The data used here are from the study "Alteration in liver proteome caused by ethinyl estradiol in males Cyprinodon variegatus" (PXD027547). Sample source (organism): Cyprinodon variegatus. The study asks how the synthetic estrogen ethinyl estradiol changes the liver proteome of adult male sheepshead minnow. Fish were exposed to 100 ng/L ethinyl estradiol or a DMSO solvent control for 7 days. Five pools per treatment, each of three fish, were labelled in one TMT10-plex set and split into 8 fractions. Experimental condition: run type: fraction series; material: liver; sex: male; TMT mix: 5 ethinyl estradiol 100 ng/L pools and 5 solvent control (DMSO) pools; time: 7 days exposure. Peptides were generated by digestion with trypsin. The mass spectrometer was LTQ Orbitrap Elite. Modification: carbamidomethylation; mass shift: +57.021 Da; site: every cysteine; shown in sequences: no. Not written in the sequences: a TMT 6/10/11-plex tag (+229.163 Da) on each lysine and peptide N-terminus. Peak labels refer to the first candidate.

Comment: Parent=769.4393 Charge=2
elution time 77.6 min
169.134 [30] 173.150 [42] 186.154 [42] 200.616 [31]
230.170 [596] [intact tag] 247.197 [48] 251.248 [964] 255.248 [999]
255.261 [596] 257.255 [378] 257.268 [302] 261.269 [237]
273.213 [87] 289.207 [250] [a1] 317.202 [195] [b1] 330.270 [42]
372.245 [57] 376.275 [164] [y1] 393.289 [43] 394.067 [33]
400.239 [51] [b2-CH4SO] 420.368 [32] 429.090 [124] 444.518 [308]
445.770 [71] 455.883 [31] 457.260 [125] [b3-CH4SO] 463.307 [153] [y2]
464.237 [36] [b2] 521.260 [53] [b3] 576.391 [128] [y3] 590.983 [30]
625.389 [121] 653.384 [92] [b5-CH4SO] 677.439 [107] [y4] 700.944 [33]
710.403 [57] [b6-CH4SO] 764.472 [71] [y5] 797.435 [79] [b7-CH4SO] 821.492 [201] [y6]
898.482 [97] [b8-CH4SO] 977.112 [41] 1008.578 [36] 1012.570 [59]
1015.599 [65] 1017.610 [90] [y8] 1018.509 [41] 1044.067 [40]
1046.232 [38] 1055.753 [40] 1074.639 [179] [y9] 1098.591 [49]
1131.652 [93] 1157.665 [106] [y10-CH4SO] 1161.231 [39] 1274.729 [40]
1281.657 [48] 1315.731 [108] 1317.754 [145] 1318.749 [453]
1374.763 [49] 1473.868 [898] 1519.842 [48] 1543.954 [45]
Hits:
  SM(ox)GPVGSTLSK, high
PTMs: oxidation on M2
Chemical formula: C60[13C]8H118N14[15N]2O21S
Error: +3.5 ppm
Matched intensity: 29%
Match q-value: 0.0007
From protein: phosphoenolpyruvate carboxykinase (GTP) (A0A3Q2FEZ2)
Observed mass: 1536.864 Da